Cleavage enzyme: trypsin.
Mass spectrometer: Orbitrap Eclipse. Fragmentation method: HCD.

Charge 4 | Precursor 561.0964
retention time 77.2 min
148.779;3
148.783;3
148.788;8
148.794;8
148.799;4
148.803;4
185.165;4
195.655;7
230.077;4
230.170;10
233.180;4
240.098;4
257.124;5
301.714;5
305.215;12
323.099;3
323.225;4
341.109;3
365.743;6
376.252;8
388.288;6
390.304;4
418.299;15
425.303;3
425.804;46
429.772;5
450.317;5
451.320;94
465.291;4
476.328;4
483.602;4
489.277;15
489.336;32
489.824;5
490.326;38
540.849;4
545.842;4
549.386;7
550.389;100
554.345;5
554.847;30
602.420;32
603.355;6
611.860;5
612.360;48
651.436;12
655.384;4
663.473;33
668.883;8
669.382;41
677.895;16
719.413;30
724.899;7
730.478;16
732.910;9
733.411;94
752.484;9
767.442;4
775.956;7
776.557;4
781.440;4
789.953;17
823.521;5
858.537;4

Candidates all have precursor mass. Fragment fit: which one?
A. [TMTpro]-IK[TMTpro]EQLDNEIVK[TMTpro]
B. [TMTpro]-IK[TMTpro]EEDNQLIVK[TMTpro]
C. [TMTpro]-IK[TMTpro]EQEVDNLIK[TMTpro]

Answer: B
Matched b and y ions by option: 8 for A, 12 for B and 5 for C.

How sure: 99%
Identified fragments: y2+ = 550.389; b7++ = 733.411; y1+ = 451.320; b5++ = 612.360; b2++ = 425.804; b6++ = 669.382; b3++ = 490.326; y3+ = 663.473; b4++ = 554.847; b8++ = 789.953; b1+ = 418.299; cleaved tag = 305.215; b7-NH3++ = 724.899; b5-H2O++ = 603.355; b8-NH3++ = 781.440; y4+ = 776.557; int. DN = 230.077; a1+ = 390.304; b4-H2O++ = 545.842